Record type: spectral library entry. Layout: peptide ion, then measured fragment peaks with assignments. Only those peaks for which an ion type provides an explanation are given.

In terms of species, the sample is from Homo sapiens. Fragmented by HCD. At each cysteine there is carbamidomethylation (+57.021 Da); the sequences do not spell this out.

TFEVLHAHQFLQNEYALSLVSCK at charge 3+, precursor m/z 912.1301
(1452.718 | 12) "b12 isotope"
(1451.725 | 11) "b12"
(1411.679 | 28) "y12"
(1394.657 | 10) "y12-NH3"
(1323.685 | 30) "b11"
(1283.624 | 53) "y11"
(1266.604 | 11) "y11-NH3"
(1243.628 | 18) "y21++"
(1211.604 | 26) "b10 isotope"
(1210.596 | 19) "b10"
(1169.580 | 36) "y10"
(1073.029 | 19) "y18++"
(1063.525 | 30) "b9"
(1056.505 | 9) "b18-NH3++"
(1056.024 | 9) "b18-H2O++"
(1040.546 | 82) "y9"
(1022.532 | 10) "y9-H2O"
(1021.502 | 10) "b17++"
(964.966 | 32) "b16++"
(935.470 | 42) "b8"
(877.478 | 62) "y8"
(847.915 | 60) "b14++"
(839.403 | 9) "b14-NH3++"
(806.443 | 63) "y7"
(798.414 | 22) "b7"
(783.395 | 12) "b13++"
(727.378 | 37) "b6"
(726.372 | 36) "b12++"
(693.362 | 57) "y6"
(662.347 | 32) "b11++"
(606.310 | 64) "b10++ isotope"
(605.805 | 57) "b10++"
(532.270 | 69) "b9++"
(493.245 | 42) "y4"
(477.239 | 24) "b4"
(407.155 | 10) "int NEY"
(394.175 | 100) "y3"
(378.166 | 64) "b3"
(307.143 | 40) "y2"
(261.158 | 10) "int FL"
(249.123 | 56) "b2"
(244.091 | 12) "int NE"
(221.128 | 89) "a2"
Reliability: 0.99